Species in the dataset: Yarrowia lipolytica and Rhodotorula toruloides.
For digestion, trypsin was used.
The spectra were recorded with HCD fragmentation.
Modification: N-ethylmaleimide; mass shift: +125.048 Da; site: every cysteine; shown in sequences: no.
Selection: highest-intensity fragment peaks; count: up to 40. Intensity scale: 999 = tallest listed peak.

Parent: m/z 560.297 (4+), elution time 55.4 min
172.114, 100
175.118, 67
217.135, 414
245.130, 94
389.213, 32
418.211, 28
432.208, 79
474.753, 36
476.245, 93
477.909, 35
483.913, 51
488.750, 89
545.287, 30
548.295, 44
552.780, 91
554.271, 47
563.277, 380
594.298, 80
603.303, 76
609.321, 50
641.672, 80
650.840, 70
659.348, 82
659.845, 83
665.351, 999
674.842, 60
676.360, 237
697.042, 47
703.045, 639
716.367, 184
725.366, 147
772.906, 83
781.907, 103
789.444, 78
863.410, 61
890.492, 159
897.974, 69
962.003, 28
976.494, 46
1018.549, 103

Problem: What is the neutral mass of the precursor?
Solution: 2237.159 Da, obtained as 4 × (m/z − 1.00728).

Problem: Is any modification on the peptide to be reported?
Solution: No modification to report.

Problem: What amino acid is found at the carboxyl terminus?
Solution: It is arginine (R).

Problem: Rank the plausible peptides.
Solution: MLAQSDRPAHIQTLISSVDR 99%

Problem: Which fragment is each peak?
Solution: 665.351 (y_18³⁺); 703.045 (y_19³⁺); 217.135 (a_2); 563.277 (y_5); 676.360 (y_6); 716.367 (b_13-H2O²⁺); 890.492 (y_8); 725.366 (b_13²⁺); 1018.549 (y_9); 781.907 (b_14²⁺); 245.130 (b_2); 476.245 (y_4); 772.906 (b_14-H2O²⁺); 641.672 (y_17³⁺); 789.444 (y_7); 897.974 (y_16²⁺); 175.118 (y_1); 674.842 (b_12²⁺); 483.913 (b_13³⁺); 554.271 (b_10²⁺); 389.213 (y_3); 962.003 (y_17²⁺)

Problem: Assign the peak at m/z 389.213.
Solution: You are looking at y_3 at m/z 389.213, which corresponds to the last 3 residues (VDR), charge 1+.

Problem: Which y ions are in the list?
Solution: y1, y3, y4, y5, y6, y7, y8, y9, y16, y17, y18 and y19.